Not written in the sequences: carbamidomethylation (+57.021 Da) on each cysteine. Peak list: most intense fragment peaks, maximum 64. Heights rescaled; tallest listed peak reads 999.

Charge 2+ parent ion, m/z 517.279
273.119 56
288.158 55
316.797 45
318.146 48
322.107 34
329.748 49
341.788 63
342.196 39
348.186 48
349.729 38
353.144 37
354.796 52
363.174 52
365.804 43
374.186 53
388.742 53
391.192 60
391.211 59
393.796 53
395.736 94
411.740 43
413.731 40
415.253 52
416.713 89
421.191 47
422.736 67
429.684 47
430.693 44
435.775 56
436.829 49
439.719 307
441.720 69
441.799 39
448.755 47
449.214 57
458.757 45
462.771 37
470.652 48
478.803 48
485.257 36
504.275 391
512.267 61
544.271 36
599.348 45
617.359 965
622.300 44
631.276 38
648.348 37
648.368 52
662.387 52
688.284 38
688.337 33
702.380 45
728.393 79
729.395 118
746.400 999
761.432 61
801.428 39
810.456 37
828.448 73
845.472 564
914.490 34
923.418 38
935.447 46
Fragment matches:
y2-17	273.119
b3	288.158
y3	391.192
y4	504.275
b5-18	512.267
y5-18	599.348
y5	617.359
y6-18	728.393
y6	746.400
y7-17	828.448
y7	845.472
Top candidate: STVELLTDR
ID confidence: confident
PTMs: none
Share of listed intensity explained: 54%
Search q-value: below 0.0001
Source protein: Cingulin (CGN, F1MYN2)
Position in protein: 989-997
Protein's organism: Bos taurus

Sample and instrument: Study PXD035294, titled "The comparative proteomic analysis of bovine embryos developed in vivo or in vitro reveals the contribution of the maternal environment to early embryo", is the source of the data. Origin (species): Bos taurus. Conditions of this sample: material: pool of 4 embryos; time: blastocyst. Digestion: trypsin. Spectra from timsTOF.